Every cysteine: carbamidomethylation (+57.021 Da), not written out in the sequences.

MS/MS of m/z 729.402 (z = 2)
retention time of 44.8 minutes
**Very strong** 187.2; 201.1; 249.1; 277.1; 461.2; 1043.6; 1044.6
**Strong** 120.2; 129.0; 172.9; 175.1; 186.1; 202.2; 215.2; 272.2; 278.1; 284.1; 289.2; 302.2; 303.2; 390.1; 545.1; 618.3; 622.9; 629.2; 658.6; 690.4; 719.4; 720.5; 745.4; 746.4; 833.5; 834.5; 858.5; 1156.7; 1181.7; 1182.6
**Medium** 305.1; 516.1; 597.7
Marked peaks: y6 = 745.4; y7 = 858.5; y9 = 1043.6; y10 = 1156.7; y11++ = 629.2; b2 = 201.1; b3 = 302.2; y1-H2O = 129.0; b3-H2O = 284.1; prec-H2O++ = 720.5
Leading candidate: AETLGQLAEIERK - high, 99%
Calculated monoisotopic mass: 1456.7886 Da
Matched intensity: 25%
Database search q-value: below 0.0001
Measured neutral mass: 1456.789 Da

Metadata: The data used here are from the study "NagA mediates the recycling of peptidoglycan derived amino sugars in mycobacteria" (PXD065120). The biological source of the sample is Mycolicibacterium smegmatis. The sample: material: whole cells; medium: Middlebrook 7H9; time: mid-exponential phase (OD600 0.8); genotype: nagA deletion mutant. The proteins underwent trypsin digestion. The instrument was Orbitrap Fusion. The fragment scans are low resolution (about ±0.5 m/z).